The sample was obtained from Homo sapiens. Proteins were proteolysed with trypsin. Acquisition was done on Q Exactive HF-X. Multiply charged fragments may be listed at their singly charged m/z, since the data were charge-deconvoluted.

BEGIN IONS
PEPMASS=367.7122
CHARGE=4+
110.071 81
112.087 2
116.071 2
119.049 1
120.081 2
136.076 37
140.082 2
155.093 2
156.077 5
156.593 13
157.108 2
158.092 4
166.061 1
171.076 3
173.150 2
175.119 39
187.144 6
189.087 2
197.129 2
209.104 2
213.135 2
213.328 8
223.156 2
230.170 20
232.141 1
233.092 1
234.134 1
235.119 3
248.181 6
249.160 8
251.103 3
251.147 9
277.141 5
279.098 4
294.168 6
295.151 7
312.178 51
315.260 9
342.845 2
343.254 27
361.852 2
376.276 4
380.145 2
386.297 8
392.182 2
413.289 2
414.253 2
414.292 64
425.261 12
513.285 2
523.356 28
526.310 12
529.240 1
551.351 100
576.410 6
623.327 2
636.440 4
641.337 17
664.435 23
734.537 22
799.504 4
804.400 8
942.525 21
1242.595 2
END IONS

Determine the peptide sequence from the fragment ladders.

In neutral form, the 4+ precursor at m/z 367.7122 has a mass of 1466.820 Da.

y series, reading in from the C-terminus, initial value water plus a proton (19.018):
y1 175.119: +156.101 = R
y2 312.178: +137.059 = H
y3 425.261: +113.083 = L/I
y4 526.310: +101.049 = T
y5 641.337: +115.027 = D
y6 804.400: +163.063 = Y
From: last y ion; to: whole peptide (MH+); difference: 663.43 = a gap (residues unknown)

b-ion ladder, read starting at the N-terminus, from a single proton (1.007):
b1 343.254: +342.247 = L/I with the terminal +229.16
b2 414.292: +71.038 = A
b3 551.351: +137.059 = H
b4 664.435: +113.084 = L/I
b6 942.525: +278.090 = tentatively D + Y, or F + M, or M + M(+15.99), order unknown

It matches [TMT6plex]-LAHLYDTLHR, which is 1466.820 Da by calculation. The mass differences alone cannot distinguish L from I.

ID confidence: near certain, 99%
Peak labels:
* 175.119 = y1 +R
* 312.178 = y2 +H
* 156.593 = y2++
* 425.261 = y3 +L
* 213.135 = y3++
* 526.310 = y4 +T
* 641.337 = y5 +D
* 804.400 = y6 +Y
* 343.254 = b1 +[TMT6plex]-L
* 414.292 = b2 +A
* 551.351 = b3 +H
* 664.435 = b4 +L
* 414.253 = b5++ +Y
* 942.525 = b6 +D
* 157.108 = y1-H2O
* 158.092 = y1-NH3
* 294.168 = y2-H2O
* 295.151 = y2-NH3
* 623.327 = y5-H2O
* 513.285 = b7-H2O++
* 315.260 = a1
* 386.297 = a2
* 523.356 = a3
* 636.440 = a4
* 209.104 = int(AH)
* 251.103 = int(YD-CO)
* 279.098 = int(YD)
* 380.145 = int(YDT)
* 392.182 = int(LYD)
* 529.240 = int(HLYD)
* 110.071 = Imm-H
* 112.087 = Imm-R-NH3
* 136.076 = Imm-Y
* 230.170 = intact tag